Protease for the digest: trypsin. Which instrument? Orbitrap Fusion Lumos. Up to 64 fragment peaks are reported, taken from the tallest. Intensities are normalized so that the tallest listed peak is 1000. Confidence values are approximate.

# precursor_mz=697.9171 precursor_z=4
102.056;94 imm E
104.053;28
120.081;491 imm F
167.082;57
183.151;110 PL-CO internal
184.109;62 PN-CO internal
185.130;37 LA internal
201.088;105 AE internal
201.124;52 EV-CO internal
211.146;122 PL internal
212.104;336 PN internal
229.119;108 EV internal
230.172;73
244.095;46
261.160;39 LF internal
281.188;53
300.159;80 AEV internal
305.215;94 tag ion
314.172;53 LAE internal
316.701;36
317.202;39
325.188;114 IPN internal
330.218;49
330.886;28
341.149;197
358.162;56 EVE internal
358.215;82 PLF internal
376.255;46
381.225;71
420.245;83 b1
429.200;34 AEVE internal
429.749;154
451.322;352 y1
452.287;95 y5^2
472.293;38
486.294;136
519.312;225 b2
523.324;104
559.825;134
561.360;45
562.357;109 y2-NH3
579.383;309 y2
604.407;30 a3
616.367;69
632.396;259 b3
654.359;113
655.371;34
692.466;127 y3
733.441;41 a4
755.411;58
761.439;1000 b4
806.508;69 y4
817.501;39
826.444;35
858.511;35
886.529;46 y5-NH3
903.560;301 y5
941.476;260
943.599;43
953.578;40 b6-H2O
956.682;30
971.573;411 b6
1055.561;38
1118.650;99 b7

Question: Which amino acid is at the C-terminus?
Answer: Lysine [K].

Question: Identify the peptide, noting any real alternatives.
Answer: (tmtpro)-DVIEPLFLLAEVEIPNIQK(tmtpro) - confident

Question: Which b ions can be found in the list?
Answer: b1, b2, b3, b4, b6 and b7.

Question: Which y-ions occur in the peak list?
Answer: y1, y2, y3, y4 and y5.

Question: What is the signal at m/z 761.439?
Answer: The signal at m/z 761.439 is annotated b4: the first 4 residues (DVIE), charge 1+.

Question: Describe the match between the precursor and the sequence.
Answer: The expected m/z is 697.9144, making the error +3.9 ppm.